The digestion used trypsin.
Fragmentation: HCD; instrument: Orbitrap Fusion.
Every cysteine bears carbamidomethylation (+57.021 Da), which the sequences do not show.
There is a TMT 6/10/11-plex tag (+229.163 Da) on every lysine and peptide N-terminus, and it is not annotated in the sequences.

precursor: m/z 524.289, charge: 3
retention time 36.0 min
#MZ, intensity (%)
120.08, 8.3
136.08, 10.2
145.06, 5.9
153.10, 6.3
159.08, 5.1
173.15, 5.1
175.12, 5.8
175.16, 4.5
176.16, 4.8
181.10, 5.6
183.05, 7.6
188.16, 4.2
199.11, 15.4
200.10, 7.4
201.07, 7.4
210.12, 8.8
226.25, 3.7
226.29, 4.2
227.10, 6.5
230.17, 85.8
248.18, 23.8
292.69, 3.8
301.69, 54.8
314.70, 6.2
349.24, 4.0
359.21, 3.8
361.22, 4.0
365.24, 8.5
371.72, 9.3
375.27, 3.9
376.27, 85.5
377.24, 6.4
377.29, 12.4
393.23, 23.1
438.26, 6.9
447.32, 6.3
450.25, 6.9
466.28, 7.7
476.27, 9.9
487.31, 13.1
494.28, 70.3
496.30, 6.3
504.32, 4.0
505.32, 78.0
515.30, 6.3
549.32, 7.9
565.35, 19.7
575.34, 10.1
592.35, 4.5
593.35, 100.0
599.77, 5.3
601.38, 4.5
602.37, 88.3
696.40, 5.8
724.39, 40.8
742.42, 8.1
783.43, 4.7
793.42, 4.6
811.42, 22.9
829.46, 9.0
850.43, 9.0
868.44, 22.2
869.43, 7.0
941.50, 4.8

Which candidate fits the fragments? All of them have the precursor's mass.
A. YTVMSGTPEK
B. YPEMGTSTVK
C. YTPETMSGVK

(A)
Matching b and y ions: 10 for A, 2 for B and 3 for C.

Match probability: 0.99
Identified fragments:
b_3: 593.35
y_3: 602.37
whole tag: 230.17
y_1: 376.27
y_2: 505.32
b_2: 494.28
y_3²⁺: 301.69
b_4: 724.39
b_1: 393.23
b_5: 811.42
b_6: 868.44
a_3: 565.35
internal TP: 199.11
y_2-H2O: 487.31
Imm-Y: 136.08
b_3-H2O: 575.34
b_2-H2O: 476.27
y_5-H2O²⁺: 371.72
y_6-H2O: 829.46
b_6-H2O: 850.43
a_1: 365.24
y_5-H2O: 742.42
a_2: 466.28
internal PE: 227.10
internal SG: 145.06
internal TP-H2O: 181.10
internal GT: 159.08
a_5: 783.43
y_3-H2O²⁺: 292.69